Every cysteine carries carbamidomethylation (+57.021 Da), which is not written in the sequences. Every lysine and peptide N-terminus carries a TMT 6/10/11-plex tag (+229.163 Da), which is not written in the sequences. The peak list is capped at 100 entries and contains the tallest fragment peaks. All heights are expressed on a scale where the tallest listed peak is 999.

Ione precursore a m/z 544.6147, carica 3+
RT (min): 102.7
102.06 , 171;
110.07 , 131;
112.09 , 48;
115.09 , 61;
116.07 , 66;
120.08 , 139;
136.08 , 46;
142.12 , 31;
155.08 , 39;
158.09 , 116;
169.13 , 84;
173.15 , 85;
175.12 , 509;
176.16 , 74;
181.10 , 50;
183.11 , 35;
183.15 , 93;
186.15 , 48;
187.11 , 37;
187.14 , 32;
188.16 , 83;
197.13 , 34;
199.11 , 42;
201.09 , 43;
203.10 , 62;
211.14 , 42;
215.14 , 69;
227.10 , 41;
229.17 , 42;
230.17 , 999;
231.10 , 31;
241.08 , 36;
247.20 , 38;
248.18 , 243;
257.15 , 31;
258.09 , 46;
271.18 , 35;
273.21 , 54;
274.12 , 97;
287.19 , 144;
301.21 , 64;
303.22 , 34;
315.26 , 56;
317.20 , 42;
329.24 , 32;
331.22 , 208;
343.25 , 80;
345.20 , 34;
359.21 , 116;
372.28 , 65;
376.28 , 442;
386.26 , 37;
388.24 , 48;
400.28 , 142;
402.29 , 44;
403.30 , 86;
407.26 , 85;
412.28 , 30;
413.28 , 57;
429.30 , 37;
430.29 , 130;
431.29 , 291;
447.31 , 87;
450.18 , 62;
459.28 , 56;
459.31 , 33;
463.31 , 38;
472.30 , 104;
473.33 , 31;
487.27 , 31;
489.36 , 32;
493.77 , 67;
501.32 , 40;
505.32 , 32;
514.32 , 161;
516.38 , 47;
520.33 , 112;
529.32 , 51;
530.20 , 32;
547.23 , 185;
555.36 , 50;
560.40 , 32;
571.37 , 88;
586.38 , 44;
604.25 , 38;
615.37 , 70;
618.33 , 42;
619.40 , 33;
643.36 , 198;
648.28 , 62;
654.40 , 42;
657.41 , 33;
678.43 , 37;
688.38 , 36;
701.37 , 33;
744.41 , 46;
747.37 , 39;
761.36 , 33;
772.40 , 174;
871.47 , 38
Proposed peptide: GLNEEVLTPCDR
Estimated confidence: 0.99
Modifications: only the fixed ones
Bond coverage: 10 of 11
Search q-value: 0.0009
Order not fixed by the main ion series: C10-D11
Ions assigned: 102.06 [imm(E)], 112.09 [imm(R-NH3)], 158.09 [y1-NH3+], 175.12 [y1+], 230.17 [cleaved tag], 274.12 [y4++], 287.19 [b1+], 372.28 [a2+], 400.28 [b2+], 450.18 [y3+], 514.32 [b3+], 530.20 [y4-NH3+], 547.23 [y4+], 615.37 [a4+], 643.36 [b4+], 648.28 [y5+], 744.41 [a5+], 761.36 [y6+], 772.40 [b5+], 871.47 [b6+]

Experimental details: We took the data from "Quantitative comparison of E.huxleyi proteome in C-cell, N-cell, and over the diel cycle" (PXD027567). Organism of origin: Emiliania huxleyi. The proteins underwent trypsin digestion. Instrument and fragmentation method: Q Exactive HF, HCD.